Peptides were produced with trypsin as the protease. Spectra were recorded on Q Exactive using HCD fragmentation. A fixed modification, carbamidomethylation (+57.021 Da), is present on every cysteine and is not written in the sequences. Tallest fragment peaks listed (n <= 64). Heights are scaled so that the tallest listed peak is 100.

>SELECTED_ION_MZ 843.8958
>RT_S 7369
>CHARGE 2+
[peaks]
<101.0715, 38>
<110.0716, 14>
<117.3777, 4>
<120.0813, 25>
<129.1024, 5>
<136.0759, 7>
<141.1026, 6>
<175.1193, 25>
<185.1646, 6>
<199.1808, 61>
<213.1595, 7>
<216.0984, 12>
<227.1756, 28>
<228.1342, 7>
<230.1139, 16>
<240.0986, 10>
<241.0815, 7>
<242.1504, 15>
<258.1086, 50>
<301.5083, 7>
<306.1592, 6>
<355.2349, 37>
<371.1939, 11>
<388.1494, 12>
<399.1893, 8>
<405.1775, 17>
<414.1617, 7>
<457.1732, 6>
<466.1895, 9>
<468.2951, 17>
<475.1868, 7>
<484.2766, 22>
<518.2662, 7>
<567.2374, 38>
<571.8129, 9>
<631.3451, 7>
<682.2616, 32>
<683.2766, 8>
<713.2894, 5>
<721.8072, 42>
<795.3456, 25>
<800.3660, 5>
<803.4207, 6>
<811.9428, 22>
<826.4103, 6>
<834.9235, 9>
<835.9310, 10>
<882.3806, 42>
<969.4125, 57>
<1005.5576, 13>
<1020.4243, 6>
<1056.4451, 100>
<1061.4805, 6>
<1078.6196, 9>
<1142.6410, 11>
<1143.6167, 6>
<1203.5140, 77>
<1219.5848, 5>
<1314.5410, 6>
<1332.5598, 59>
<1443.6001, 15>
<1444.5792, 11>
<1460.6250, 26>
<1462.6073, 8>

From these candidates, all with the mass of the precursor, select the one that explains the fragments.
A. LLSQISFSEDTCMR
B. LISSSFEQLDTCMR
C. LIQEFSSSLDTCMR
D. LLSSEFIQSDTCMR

(C)

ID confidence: 99%
Peak identities: 1056.45 -> y9, 1203.51 -> y10, 199.18 -> a2, 1332.56 -> y11, 969.41 -> y8, 258.11 -> int(QE), 721.81 -> y12-H2O^2, 882.38 -> y7, 101.07 -> imm. Q, 567.24 -> y4, 355.23 -> b3, 682.26 -> y5, 227.18 -> b2, 1460.63 -> y12, 795.35 -> y6, 120.08 -> imm. F, 175.12 -> y1, 484.28 -> b4, 405.18 -> int(QEF), 230.11 -> int(QE-CO), 1443.60 -> y12-NH3, 242.15 -> int(IQ), 371.19 -> int(IQE), 240.10 -> int(QE-H2O), 466.19 -> y3, 631.35 -> b5, 1314.54 -> y11-H2O, 306.16 -> y2